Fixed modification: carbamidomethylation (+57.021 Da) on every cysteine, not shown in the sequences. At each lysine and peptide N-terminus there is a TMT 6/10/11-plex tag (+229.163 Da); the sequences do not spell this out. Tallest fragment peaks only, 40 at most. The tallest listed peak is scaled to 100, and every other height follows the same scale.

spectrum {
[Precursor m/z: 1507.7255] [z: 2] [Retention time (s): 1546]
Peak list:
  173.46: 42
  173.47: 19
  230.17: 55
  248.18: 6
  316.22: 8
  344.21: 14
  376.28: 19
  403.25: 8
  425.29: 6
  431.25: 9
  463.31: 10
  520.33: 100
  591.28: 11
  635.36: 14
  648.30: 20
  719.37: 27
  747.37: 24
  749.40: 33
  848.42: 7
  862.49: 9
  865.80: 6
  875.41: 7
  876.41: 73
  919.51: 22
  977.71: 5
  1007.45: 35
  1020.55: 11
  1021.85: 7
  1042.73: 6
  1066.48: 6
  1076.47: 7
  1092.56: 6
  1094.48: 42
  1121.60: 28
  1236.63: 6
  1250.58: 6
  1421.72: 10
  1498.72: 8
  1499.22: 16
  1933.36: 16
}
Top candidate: NSCGVEMSPSTLTGQDTTGINDGSK
Probability correct: 99%
Modifications: only the fixed ones; Mass error: -0.3 ppm; Share of listed intensity explained: 83%; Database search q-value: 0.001; Protein match: Cholesterol oxidase (CTHT_0027980, G0S7F7); Position in protein: 310-334; Observed mass: 3013.436 Da; Order not shown by the fragments: P9-T13, G14-Q15
Peak assignments:
376.28: y1+
463.31: y2+
520.33: y3+
635.36: y4+
749.40: y5+
862.49: y6+
919.51: y7+
1020.55: y8+
1121.60: y9+
1236.63: y10+
1421.72: y12+
344.21: b1+
431.25: b2+
591.28: b3+
648.30: b4+
747.37: b5+
876.41: b6+
1007.45: b7+
1094.48: b8+
1076.47: b8-H2O+
316.22: a1+
403.25: a2+
719.37: a5+
848.42: a6+
1066.48: a8+
1498.72: precursor-H2O++
1499.22: precursor-NH3++
230.17: whole tag

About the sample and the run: Source organism: Thermochaetoides thermophila. Sample conditions: strain: CGMCC 3.17990; material: mycelium; medium: CCM medium; time: 3 days growth; temperature: 30, 50 and 55 °C mixed in one TMT set; fraction: 4. The protease here was trypsin. The spectra come from Q Exactive Plus, and fragmentation was by HCD.